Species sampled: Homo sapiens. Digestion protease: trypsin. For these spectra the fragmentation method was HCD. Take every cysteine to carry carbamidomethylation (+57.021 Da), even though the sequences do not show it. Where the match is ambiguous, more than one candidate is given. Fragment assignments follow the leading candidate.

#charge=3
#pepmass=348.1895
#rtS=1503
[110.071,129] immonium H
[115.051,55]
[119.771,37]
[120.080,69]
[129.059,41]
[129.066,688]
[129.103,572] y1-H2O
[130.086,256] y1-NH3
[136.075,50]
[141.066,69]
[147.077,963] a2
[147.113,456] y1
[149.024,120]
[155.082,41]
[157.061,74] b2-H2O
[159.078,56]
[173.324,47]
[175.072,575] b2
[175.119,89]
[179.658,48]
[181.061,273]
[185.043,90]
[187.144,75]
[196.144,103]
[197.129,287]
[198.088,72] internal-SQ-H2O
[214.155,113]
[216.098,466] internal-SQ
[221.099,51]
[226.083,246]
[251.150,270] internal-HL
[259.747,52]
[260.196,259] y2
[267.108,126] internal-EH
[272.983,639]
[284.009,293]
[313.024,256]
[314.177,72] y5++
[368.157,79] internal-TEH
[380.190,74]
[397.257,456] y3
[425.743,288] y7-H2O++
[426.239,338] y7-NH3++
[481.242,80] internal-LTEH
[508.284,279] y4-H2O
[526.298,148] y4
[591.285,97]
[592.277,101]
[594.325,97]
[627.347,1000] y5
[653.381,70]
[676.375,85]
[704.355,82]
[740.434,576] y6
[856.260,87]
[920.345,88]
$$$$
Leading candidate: SSQLTEHLK [high, 99%]
Modified residues: none
Calculated mass: 1041.5455 Da
Precursor mass error: +1.1 ppm
Matched intensity: 62%
From protein: Zinc finger protein 266 (ZNF266, Q14584)
Position in protein: 308-316
Order taken from the database: none